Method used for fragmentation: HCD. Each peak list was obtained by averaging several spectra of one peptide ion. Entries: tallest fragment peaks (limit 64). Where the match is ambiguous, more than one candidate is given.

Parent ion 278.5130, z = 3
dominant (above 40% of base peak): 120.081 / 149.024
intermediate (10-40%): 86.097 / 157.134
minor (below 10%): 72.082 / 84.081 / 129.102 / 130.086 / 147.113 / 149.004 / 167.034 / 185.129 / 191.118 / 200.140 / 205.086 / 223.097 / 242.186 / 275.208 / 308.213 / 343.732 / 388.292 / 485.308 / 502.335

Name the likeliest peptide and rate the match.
{"FAINLKK": 0.99}

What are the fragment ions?
immonium K-NH3 = 84.081, immonium L/I = 86.097, immonium F = 120.081, y1-H2O = 129.102, y1-NH3 = 130.086, y1 = 147.113, a2 = 191.118, y2 = 275.208, y5++ = 308.213, y6++ = 343.732, y3 = 388.292, y4-NH3 = 485.308, y4 = 502.335

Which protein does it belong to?
Trigger factor (tig, P0A850), residues 233 to 239.

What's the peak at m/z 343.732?
The peak at m/z 343.732 is assigned to y6++, which represents the last 6 residues (AINLKK), charge 2+.

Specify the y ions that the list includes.
y1, y2, y3, y4, y5 and y6.